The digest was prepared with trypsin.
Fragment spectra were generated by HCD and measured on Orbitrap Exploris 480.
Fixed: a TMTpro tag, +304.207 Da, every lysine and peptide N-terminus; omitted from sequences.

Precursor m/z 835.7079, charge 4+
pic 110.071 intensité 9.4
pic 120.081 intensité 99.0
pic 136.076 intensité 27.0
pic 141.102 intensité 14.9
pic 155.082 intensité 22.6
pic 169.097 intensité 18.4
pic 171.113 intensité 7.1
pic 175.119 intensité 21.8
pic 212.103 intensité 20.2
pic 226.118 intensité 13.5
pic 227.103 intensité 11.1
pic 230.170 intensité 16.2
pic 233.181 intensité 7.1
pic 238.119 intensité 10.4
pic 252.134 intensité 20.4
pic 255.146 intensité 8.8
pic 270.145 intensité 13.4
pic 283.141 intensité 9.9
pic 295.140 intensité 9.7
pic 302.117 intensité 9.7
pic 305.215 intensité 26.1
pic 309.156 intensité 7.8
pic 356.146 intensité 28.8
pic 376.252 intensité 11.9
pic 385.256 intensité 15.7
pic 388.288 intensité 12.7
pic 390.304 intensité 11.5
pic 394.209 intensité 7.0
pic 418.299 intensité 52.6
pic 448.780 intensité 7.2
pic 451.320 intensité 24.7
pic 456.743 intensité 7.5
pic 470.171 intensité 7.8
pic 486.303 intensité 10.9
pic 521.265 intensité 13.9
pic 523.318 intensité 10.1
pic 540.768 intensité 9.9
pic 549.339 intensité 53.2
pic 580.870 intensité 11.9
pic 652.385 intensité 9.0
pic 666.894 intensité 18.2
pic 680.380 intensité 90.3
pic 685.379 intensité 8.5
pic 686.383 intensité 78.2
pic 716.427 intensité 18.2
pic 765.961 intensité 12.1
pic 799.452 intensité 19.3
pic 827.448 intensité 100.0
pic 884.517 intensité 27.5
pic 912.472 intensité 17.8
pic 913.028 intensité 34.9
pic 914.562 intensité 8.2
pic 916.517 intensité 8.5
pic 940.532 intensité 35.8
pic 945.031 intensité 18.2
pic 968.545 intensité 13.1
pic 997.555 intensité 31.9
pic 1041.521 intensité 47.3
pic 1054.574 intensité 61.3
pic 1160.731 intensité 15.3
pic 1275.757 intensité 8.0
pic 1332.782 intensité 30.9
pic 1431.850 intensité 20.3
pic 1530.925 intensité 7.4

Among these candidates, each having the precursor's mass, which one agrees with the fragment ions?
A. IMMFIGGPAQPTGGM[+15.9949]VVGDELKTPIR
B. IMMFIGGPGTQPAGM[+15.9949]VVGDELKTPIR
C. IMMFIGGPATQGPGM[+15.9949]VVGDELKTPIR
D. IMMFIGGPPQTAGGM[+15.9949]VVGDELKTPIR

C, that is, IMMFIGGPATQGPGM[+15.9949]VVGDELKTPIR. b and y ions with a match: 19 for A, 19 for B, 21 for C and 19 for D.

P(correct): 99%
Explained peaks:
imm F 120.081
int. PA-CO 141.102
int. GP 155.082
int. PA 169.097
int. IG 171.113
y1 175.119
int. GGP 212.103
int. GPA 226.118
int. PAT-H2O 252.134
int. PAT 270.145
int. QGP 283.141
int. PGM[+15.9949] 302.117
whole tag 305.215
y3 385.256
a1 390.304
b1 418.299
y4 486.303
b2 549.339
y7++ 580.870
a3 652.385
y9++ 666.894
b3 680.380
y10++ 716.427
y11++ 765.961
a4 799.452
b4 827.448
y14-CH4SO++ 884.517
y15-CH4SO++ 913.028
y14++ 916.517
b5 940.532
y15++ 945.031
b6 997.555
b7 1054.574
y7 1160.731
y8 1275.757
y9 1332.782
y10 1431.850
y11 1530.925